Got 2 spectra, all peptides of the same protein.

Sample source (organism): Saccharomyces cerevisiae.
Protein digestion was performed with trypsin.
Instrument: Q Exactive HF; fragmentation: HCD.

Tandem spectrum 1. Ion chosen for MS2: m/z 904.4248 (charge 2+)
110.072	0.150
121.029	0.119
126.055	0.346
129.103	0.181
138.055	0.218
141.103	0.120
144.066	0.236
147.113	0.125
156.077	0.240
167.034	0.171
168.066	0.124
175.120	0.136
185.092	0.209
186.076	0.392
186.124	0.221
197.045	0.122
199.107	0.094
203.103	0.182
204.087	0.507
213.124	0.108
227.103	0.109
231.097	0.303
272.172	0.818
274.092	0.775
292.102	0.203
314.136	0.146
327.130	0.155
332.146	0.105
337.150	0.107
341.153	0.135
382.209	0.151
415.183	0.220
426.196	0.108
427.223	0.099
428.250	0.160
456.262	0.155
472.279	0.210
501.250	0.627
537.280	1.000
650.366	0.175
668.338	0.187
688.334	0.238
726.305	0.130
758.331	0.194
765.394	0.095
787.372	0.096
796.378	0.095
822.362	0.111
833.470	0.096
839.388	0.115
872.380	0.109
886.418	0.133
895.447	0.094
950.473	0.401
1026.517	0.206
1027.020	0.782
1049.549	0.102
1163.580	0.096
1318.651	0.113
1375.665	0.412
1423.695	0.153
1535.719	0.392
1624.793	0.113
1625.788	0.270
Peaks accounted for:
156.077 y1+
341.153 y3+
537.280 y5+
650.366 y6+
765.394 y7+
950.473 y9+
1049.549 y10+
1163.580 y11+
1375.665 y13+
688.334 y13++
231.097 b2+
332.146 b3+
314.136 b3-H2O+
415.183 b4-H2O+
203.103 a2+
327.130 int. PDN
382.209 int. PVNA
426.196 int. PDNV
110.072 Imm-H
Likeliest peptide: TETTPDNVGQDIPVNAH, 0.99

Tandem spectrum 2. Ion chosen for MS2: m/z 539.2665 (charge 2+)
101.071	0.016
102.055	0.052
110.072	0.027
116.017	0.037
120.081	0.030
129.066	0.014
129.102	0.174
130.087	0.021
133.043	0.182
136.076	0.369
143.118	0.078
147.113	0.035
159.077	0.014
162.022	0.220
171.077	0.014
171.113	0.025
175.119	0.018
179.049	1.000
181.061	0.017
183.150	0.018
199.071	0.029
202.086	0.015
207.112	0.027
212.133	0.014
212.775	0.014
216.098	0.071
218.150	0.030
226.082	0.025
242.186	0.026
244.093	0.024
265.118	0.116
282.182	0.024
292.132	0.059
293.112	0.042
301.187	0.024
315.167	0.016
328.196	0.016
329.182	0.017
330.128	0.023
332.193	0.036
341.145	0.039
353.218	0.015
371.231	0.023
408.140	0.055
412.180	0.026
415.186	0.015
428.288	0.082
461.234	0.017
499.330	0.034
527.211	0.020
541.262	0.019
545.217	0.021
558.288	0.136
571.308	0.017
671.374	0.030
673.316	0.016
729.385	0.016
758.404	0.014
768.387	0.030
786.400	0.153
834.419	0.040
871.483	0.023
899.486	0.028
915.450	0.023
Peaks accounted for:
179.049 y1+
292.132 y2+
242.186 b2+
371.231 b3+
571.308 b5+
729.385 b7+
786.400 b8+
899.486 b9+
353.218 b3-H2O+
768.387 b8-H2O+
758.404 a8+
216.098 int. SAG
329.182 int. SAGI
330.128 int. EEA
102.055 Imm-E
133.043 Imm-C(cam)
Likeliest peptide: LKEEASAGIC[+57.0215], 0.99

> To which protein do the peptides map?
cAMP-dependent protein kinase type 3 (TPK3, P05986).

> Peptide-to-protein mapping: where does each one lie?
TETTPDNVGQDIPVNAH (20-36), LKEEASAGIC (58-67).

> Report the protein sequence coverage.
The protein has 398 residues and they cover 27 of them (7%).